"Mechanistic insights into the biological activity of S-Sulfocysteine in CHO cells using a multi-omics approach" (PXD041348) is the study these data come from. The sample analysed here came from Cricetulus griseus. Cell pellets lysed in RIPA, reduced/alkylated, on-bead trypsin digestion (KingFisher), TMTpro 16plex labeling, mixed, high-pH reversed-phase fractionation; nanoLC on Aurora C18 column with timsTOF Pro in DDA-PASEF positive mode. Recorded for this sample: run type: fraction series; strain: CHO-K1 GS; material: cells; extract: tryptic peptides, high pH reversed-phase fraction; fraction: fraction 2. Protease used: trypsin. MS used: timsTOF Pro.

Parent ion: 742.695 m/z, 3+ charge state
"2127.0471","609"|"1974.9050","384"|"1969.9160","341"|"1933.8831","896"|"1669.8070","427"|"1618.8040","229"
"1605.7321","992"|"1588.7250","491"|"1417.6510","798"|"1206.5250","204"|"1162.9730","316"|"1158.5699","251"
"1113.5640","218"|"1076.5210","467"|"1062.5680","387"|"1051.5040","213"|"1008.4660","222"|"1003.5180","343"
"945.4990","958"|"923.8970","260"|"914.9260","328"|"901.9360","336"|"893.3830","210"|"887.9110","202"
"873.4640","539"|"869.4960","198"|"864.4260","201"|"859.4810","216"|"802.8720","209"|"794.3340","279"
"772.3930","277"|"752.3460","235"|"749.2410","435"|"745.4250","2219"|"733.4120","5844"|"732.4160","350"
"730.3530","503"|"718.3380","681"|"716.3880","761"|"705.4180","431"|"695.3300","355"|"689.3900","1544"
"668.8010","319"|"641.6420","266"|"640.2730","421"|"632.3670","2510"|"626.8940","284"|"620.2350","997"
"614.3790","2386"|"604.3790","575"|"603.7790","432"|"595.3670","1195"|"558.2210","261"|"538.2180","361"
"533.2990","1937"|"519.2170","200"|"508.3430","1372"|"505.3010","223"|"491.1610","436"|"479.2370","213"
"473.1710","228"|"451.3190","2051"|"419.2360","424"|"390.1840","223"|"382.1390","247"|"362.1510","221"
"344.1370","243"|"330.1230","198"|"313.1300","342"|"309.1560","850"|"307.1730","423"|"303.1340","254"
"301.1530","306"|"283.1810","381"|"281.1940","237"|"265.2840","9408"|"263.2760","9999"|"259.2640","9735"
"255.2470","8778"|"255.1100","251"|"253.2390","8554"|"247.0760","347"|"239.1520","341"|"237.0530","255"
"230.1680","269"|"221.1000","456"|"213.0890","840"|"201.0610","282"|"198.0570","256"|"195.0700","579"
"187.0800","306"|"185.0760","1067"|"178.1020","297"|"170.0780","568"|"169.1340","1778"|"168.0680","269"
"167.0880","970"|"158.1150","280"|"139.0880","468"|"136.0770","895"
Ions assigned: 136.0770 immonium Y; 451.3190 y1; 491.1610 internal PDMM[Oxidation]; 505.3010 a2; 533.2990 b2; 604.3790 a3; 614.3790 y2; 632.3670 b3; 705.4180 a4; 716.3880 b4-NH3; 733.4120 b4; 745.4250 y3; 749.2410 internal PDMM[Oxidation]EE; 945.4990 b6; 1003.5180 y5; 1076.5210 b7; 1206.5250 b8-NH3; 1417.6510 b10-CH4SO
Hits:
1. [TMTpro]-NNVTPDMM[Oxidation]EEMYK[TMTpro], fairly high, 90%
2. [TMTpro]-NNVTPDM[Oxidation]MEEMYK[TMTpro], very low, 5%
PTMs: a TMTpro tag on the N-terminus, oxidation on M8 and a TMTpro tag on K13
Chemical formula: C82[13C]14H154N18[15N]4O31S3
Calculated monoisotopic mass: 2225.0664 Da
Matched intensity: 23%
Bond coverage: 9 of 12
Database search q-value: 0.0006
Neutral mass: 2225.063 Da
Order not shown by the fragments: N1-N2, P5-D6